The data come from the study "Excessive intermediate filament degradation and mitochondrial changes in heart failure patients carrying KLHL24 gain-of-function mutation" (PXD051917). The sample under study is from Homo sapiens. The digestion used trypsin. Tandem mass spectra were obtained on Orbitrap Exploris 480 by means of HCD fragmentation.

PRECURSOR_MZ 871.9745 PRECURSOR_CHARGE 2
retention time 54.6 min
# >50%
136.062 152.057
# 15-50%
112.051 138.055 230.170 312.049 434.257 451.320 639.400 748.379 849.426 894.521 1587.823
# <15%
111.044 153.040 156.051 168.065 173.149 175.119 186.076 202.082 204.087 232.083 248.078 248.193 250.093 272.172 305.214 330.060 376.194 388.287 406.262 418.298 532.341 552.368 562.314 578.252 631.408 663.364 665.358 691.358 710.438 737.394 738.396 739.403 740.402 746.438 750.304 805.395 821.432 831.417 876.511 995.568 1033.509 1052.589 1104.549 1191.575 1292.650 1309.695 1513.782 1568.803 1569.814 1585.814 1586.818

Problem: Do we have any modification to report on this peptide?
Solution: Yes - a TMTpro tag on the N-terminus and a TMTpro tag on K11.

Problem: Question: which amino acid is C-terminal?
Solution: K, lysine.

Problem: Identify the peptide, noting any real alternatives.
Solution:
1. (tmtpro)-EQEGTPSASTK(tmtpro), almost certain

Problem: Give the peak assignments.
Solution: {"y1": 451.320, "y2": 552.368, "y3": 639.400, "y4": 710.438, "y6": 894.521, "y7": 995.568, "y8": 1052.589, "y10": 1309.695, "b1": 434.257, "b2": 562.314, "b3": 691.358, "b4": 748.379, "b5": 849.426, "b7": 1033.509, "b8": 1104.549, "b9": 1191.575, "y6-H2O": 876.511, "b5-H2O": 831.417, "a1": 406.262, "a3": 663.364, "a5": 821.432, "tag ion": 305.214}

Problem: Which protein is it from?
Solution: Caskin-2 (CASKIN2, Q8WXE0), residues 1170 to 1180.

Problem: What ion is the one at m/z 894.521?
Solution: What appears at m/z 894.521 is y6, namely the last 6 residues (PSASTK), charge 1+.

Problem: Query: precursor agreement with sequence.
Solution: The theoretical value, m/z 871.9744, yields a relative error of +0.1 ppm.